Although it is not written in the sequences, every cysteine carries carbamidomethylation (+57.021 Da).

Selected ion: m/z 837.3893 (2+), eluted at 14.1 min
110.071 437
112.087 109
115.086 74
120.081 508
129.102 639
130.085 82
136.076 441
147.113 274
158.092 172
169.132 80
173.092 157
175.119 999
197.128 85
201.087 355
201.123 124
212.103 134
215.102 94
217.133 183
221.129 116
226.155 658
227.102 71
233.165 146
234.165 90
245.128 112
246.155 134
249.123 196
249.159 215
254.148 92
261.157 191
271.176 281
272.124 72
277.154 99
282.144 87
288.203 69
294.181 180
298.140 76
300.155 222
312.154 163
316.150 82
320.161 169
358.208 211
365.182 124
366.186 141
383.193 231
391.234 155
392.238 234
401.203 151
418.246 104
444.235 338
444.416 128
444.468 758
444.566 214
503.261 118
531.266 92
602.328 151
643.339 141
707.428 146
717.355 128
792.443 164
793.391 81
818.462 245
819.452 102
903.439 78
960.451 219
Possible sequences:
- YLADNHGWDVQEAR (prob. 0.99)
PTMs: none
Molecular formula: C73H104N22O24
Precursor mass error: +2.8 ppm
Bonds covered: 8 of 13
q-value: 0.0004
Stretches of unproven order: Y1-L2, A3-H6, Q11-E12
Fragment assignments:
110.071: Imm-H
112.087: Imm-R-NH3
136.076: Imm-Y
158.092: y(1)-NH3+
175.119: y(1)+
246.155: y(2)+
249.159: a(2)+
277.154: b(2)+
300.155: internal LAD
503.261: y(4)+
602.328: y(5)+
717.355: y(6)+
903.439: y(7)+
960.451: y(8)+

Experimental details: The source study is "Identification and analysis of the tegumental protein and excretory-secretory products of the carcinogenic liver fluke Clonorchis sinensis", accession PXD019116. Species listed for the study: Rattus norvegicus and Clonorchis sinensis. Proteome characterisation of adult Clonorchis sinensis liver flukes, a carcinogenic parasite, to find excretory-secretory products, tegument proteins and outer surface proteins. Three fractions were each analysed once: 6-h culture supernatant, sequentially extracted tegument, and surface-biotinylated proteins purified by streptavidin. Experimental condition: time: adult stage. Protein cleavage by trypsin. The mass spectrometer used for acquisition was LTQ Orbitrap Elite.